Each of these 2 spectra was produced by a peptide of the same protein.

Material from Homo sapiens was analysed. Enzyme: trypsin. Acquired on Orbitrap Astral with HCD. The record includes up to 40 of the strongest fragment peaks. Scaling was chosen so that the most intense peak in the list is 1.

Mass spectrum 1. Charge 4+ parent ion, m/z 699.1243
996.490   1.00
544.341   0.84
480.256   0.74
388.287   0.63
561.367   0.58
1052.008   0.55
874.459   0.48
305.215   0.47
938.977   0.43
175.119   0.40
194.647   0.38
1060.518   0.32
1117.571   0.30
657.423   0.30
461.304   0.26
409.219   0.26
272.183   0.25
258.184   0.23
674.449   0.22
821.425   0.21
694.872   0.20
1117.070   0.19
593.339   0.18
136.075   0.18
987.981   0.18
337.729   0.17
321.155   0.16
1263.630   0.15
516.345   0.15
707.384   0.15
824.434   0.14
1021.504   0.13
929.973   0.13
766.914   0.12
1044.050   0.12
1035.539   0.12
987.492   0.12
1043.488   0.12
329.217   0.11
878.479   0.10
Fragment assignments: 996.490 is y17^2+, 544.341 is b2-NH3, 480.256 is y4, 561.367 is b2, 1052.008 is y18-NH3^2+, 874.459 is y15^2+, 305.215 is cleaved tag, 938.977 is y16^2+, 175.119 is y1, 1060.518 is y18^2+, 1117.571 is y19^2+ isotope, 657.423 is b3-NH3, 409.219 is y3, 272.183 is b2-H2O^2+, 674.449 is b3, 821.425 is y7, 694.872 is precursor-NH3^4+, 1117.070 is y19^2+, 593.339 is y5, 136.075 is Imm-Y, 987.981 is y17-NH3^2+, 337.729 is b3^2+, 321.155 is y2-NH3, 1263.630 is y11, 707.384 is y6, 1021.504 is y9, 929.973 is y16-H2O^2+, 766.914 is y13^2+, 1044.050 is b15^2+, 1035.539 is b15-NH3^2+, 987.492 is y17-H2O^2+, 329.217 is b3-NH3^2+, 878.479 is b12-NH3^2+
Rank 1: QK(tmtpro)LQDETNLRLEAENNLAAYR, 99%

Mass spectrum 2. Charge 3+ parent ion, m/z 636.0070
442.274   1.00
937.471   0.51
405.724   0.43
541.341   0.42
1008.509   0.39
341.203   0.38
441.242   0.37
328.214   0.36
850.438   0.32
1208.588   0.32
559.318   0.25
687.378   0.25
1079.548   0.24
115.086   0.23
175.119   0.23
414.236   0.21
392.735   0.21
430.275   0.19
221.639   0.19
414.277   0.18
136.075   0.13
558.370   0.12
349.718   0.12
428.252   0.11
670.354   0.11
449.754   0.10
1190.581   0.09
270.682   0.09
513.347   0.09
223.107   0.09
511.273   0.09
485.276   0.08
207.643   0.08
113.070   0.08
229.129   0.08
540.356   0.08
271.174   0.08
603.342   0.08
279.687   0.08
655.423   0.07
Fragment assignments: 442.274 is b1, 937.471 is y8, 405.724 is b4-NH3^2+, 541.341 is b2, 1008.509 is y9, 341.203 is b3-NH3^2+, 441.242 is b5-NH3^2+, 850.438 is y7, 1208.588 is y11, 559.318 is y5, 687.378 is y6, 1079.548 is y10, 175.119 is y1, 414.236 is b4^2+, 430.275 is y4, 221.639 is b1^2+, 414.277 is a1, 136.075 is Imm-Y, 349.718 is b3^2+, 670.354 is y6-NH3, 449.754 is b5^2+, 1190.581 is y11-H2O, 513.347 is a2, 485.276 is b6^2+, 229.129 is y2-NH3, 271.174 is b2^2+
Rank 1: (tmtpro)-HVR(cit)EAASYQEALAR, 90%

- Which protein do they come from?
  Glial fibrillary acidic protein (GFAP, P14136).

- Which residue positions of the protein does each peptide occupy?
  QKLQDETNLRLEAENNLAAYR (153-173), HVREAASYQEALAR (317-330).

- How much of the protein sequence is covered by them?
  They cover 8% of the protein, 35 of its 432 residues.